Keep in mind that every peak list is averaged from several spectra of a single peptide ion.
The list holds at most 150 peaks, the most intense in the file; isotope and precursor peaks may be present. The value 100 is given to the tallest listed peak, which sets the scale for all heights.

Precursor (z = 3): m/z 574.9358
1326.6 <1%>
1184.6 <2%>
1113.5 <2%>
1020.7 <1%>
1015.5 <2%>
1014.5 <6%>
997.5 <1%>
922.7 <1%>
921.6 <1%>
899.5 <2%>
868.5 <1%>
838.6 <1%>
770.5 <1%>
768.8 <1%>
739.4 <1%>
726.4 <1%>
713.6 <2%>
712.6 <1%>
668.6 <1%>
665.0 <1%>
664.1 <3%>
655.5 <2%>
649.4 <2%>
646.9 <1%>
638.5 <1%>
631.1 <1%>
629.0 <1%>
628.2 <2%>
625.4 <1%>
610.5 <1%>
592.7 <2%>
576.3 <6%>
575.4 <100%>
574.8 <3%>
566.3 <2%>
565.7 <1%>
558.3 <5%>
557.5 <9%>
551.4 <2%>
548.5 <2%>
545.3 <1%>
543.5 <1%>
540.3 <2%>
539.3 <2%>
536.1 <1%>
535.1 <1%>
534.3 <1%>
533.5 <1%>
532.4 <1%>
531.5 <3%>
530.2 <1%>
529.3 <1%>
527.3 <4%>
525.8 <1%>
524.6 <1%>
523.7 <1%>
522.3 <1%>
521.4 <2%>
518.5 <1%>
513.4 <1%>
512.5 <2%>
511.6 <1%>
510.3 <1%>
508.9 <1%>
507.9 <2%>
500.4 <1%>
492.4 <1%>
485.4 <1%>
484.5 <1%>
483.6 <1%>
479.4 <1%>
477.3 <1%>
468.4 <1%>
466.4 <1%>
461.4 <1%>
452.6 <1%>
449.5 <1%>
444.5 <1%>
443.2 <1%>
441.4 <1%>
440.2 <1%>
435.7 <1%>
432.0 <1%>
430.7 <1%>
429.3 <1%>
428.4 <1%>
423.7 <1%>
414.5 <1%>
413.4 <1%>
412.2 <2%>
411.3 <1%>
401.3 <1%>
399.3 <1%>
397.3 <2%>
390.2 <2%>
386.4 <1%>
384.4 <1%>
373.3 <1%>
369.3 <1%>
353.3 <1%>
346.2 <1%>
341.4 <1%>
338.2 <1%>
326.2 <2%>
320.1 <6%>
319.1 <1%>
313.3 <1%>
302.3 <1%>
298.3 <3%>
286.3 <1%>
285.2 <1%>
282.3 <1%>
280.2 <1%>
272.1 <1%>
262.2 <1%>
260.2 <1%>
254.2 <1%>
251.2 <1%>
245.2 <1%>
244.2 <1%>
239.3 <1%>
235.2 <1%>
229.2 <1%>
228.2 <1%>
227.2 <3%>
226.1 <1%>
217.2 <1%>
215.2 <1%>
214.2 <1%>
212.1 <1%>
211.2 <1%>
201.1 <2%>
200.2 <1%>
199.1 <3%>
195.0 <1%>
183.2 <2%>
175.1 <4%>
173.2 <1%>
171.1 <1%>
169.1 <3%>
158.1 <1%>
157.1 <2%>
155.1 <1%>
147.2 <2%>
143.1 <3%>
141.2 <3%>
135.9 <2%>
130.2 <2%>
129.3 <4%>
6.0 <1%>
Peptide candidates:
1. APEVAAAVDEDQHNEK: 0.99
Calculated mass: 1721.7857 Da | Share of listed intensity explained: 17% | Bonds covered: 10 of 15 | Order not shown by the fragments: A1-P2, D9-E10, D11-Q12, N14-E15
Assignments:
557.5: y9++
1014.5: y8
527.3: y4
298.3: b3
141.2: a2
199.1: b4++
169.1: b2
664.1: y12++
1015.5: y8 M+1
147.2: y1
390.2: y3
713.6: y13++
539.3: b6
397.3: b4
1184.6: y10
507.9: y8++
1113.5: y9
1326.6: y12
510.3: y4-NH3
477.3: b10++
280.2: b3-H2O

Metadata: Source species: Zea mays. The fragments were produced by HCD. Fragments were measured at unit resolution, so match them within 0.5 m/z.